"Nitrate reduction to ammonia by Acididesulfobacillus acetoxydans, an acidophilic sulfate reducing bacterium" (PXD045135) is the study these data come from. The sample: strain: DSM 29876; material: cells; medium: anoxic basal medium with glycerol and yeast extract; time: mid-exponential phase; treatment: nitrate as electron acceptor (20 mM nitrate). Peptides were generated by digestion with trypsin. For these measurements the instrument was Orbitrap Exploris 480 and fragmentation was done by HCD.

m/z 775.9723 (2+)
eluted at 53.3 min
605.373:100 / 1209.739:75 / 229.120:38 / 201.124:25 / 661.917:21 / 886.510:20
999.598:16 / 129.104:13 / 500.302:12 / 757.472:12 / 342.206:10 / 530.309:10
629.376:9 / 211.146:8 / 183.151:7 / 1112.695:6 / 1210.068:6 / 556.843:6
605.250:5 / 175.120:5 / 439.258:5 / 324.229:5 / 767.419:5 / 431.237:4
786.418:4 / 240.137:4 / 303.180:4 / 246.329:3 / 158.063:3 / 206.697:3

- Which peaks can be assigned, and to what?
  605.373 y11++
1209.739 y11+
229.120 b2+
201.124 a2+
661.917 y12++
886.510 y8+
999.598 y9+
500.302 y9++
757.472 y7+
342.206 b3+
530.309 y5+
629.376 y6+
211.146 internal LP
183.151 internal LP-CO
1112.695 y10+
556.843 y10++
175.120 y1+
439.258 b4+
324.229 internal ILP
431.237 y4+
303.180 y3+

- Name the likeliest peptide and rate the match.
  DILPILEKVVQAGR
Posterior probability: 0.99

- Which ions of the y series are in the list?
  y1, y3, y4, y5, y6, y7, y8, y9, y10, y11 and y12.

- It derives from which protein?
  Chaperonin GroEL (groEL, A0A8S0XW11), residues 230 to 243.